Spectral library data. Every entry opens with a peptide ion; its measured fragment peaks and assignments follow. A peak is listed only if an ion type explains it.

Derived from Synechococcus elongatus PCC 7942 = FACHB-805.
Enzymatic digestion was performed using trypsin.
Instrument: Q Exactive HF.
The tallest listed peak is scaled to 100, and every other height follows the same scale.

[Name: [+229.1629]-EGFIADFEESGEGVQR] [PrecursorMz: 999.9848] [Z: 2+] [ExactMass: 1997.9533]
(112.087 8%) = imm(R-NH3)
(120.081 30%) = imm(F)
(158.093 9%) = y1-NH3
(175.119 63%) = y1
(187.071 9%) = int. AD
(230.170 100%) = intact tag
(244.093 7%) = int. GEG
(277.118 5%) = int. FE
(286.151 17%) = y2-NH3
(303.178 5%) = y2
(331.218 30%) = a1
(359.213 35%) = b1
(416.234 26%) = b2
(459.267 37%) = y4
(535.308 33%) = a3
(563.303 50%) = b3
(645.331 5%) = y6
(648.392 10%) = a4
(676.387 25%) = b4
(732.363 21%) = y7
(747.422 15%) = b5
(861.405 12%) = y8
(862.453 40%) = b6
(990.449 5%) = y9
(991.479 6%) = p-NH3++
(1009.518 8%) = b7
(1010.524 8%) = b7 isotope
(1137.517 36%) = y10
(1252.544 9%) = y11
(1323.581 13%) = y12
(1324.585 15%) = y12 isotope
(1436.664 6%) = y13
(1437.670 7%) = y13 isotope
(1640.758 8%) = y15
(1641.757 14%) = y15 isotope
//
Conf.: very strong